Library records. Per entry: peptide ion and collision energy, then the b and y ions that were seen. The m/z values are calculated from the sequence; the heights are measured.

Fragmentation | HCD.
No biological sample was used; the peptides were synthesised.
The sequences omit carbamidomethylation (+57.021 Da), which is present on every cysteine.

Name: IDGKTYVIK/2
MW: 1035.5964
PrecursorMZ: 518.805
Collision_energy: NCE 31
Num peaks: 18
147.113 56 y1
229.118 28 b2
260.197 27 y2
286.140 2 b3
359.265 7 y3
376.239 5 y6(2+)
404.750 84 y7(2+)
414.235 5 b4
462.263 100 y8(2+)
515.282 5 b5
522.329 15 y4
623.376 53 y5
678.346 11 b6
751.471 7 y6
777.414 46 b7
808.493 73 y7
890.498 13 b8
923.520 90 y8

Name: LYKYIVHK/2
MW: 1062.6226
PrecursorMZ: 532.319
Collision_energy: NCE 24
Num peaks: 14
147.113 38 y1
277.155 26 b2
284.172 14 y2
383.240 10 y3
394.245 56 y6(2+)
459.266 19 b7(2+)
475.777 51 y7(2+)
496.324 8 y4
568.313 12 b4
659.388 67 y5
780.465 12 b6
787.482 100 y6
917.524 33 b7
950.546 15 y7

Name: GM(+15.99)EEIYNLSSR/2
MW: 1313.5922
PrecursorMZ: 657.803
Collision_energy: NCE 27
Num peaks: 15
175.119 3 y1
205.064 37 b2
262.151 8 y2
334.107 18 b3
349.183 28 y3
462.267 14 y4
463.149 24 b4
576.233 8 b5
576.310 32 y5
629.293 3 y10(2+)
739.373 100 y6
852.457 49 y7
966.424 2 b8
981.500 34 y8
1110.543 66 y9

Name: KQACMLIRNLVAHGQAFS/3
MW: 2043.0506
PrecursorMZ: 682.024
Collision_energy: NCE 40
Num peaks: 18
106.050 3 y1
110.071 100 immonium H
253.118 8 y2
257.161 6 b2
324.155 2 y3
328.198 2 b3
501.273 2 b8(2+)
558.294 5 b9(2+)
614.836 8 b10(2+)
646.294 3 y6
664.370 8 b11(2+)
699.889 14 b12(2+)
717.331 1 y7
732.353 2 b6
768.419 3 b13(2+)
796.929 6 b14(2+)
1001.538 1 b8
1199.628 3 y11

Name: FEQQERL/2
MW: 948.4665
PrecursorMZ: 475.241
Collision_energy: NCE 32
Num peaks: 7
132.102 14 y1
277.118 17 b2
288.203 15 y2
417.246 17 y3
545.304 39 y4
673.363 100 y5
802.405 50 y6

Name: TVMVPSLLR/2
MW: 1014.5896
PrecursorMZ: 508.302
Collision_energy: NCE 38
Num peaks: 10
175.119 18 y1
201.123 62 b2
288.203 2 y2
293.190 10 y5(2+)
332.164 14 b3
401.287 3 y3
488.319 7 y4
585.372 100 y5
684.440 23 y6
815.481 80 y7

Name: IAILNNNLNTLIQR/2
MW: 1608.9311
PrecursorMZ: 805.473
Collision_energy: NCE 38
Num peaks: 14
175.119 49 y1
185.128 100 b2
298.213 39 b3
303.178 34 y2
416.262 23 y3
529.346 17 y4
630.393 22 y5
744.436 51 y6
857.520 31 y7
971.563 36 y8
1085.606 49 y9
1199.649 78 y10
1312.733 41 y11
1425.817 4 y12

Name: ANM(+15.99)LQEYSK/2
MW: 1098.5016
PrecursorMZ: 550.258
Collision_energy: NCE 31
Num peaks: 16
147.113 30 y1
186.087 51 b2
234.145 55 y2
333.123 47 b3
397.208 48 y3
446.207 8 b4
457.718 21 y7(2+)
514.740 17 y8(2+)
526.251 63 y4
574.265 2 b5
654.309 81 y5
703.308 3 b6
767.393 100 y6
866.371 1 b7
914.429 47 y7
1028.472 3 y8

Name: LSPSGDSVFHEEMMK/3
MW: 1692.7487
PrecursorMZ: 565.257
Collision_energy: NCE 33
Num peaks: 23
147.113 41 y1
201.123 58 b2
278.153 18 y2
298.176 9 b3
402.673 16 y6(2+)
409.194 14 y3
476.207 8 y7(2+)
525.741 2 y8(2+)
538.236 11 y4
569.257 19 y9(2+)
626.770 9 y10(2+)
643.288 2 b12(2+)
655.281 41 y11(2+)
667.279 24 y5
698.797 100 y12(2+)
747.324 54 y13(2+)
790.840 10 y14(2+)
804.338 32 y6
951.406 32 y7
1050.475 6 y8
1137.507 9 y9
1309.555 6 y11
1396.587 11 y12

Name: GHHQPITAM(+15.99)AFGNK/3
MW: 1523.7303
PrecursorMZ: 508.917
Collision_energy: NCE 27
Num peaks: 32
147.113 13 y1
195.088 12 b2
230.606 10 b4(2+)
261.156 6 y2
279.133 56 b5(2+)
318.177 16 y3
332.147 10 b3
335.675 45 b6(2+)
342.163 8 y6(2+)
377.681 17 y7(2+)
386.198 33 b7(2+)
421.717 31 b8(2+)
428.205 8 y8(2+)
460.205 64 b4
465.246 25 y4
484.747 1 y9(2+)
495.235 26 b9(2+)
530.753 12 b10(2+)
533.273 13 y10(2+)
536.283 42 y5
557.258 8 b5
604.287 2 b11(2+)
632.798 5 b12(2+)
665.832 2 y12(2+)
670.342 14 b6
683.318 40 y6
754.355 46 y7
771.390 2 b7
842.427 7 b8
855.403 100 y8
968.487 2 y9
1065.540 2 y10